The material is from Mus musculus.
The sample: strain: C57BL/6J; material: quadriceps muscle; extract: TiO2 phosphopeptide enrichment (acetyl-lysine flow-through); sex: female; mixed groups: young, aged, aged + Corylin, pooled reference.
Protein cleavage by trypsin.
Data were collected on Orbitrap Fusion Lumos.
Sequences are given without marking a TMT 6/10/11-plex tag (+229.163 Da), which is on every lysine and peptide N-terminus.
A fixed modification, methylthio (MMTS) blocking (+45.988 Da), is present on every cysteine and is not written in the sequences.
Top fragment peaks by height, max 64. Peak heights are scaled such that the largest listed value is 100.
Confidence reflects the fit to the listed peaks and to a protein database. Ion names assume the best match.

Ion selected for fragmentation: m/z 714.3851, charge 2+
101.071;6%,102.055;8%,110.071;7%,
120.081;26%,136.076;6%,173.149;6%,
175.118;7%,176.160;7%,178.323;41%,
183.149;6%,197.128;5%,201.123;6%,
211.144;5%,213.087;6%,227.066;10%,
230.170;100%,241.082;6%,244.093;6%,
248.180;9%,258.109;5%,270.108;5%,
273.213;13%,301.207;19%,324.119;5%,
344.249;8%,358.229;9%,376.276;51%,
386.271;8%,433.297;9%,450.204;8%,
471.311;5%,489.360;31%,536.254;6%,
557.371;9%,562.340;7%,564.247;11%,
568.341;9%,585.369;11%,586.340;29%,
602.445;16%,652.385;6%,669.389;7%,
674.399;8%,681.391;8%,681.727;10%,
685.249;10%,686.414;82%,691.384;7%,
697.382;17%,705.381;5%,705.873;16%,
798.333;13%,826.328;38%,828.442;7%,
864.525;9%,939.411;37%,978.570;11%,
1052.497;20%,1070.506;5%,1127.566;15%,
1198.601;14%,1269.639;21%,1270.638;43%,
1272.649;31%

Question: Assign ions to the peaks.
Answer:
mz,ion
376.276,y1
489.360,y2
602.445,y3
864.525,y5
978.570,y6
1127.566,y7
301.207,b1
450.204,b2
564.247,b3
826.328,b5
939.411,b6
1052.497,b7
273.213,a1
536.254,a3
798.333,a5
705.381,precursor-H2O^2
705.873,precursor-NH3^2
230.170,whole tag

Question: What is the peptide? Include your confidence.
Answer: ACNCLLLK (0.99)

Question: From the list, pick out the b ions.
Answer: b1, b2, b3, b5, b6 and b7.

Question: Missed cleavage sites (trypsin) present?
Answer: Count: 0.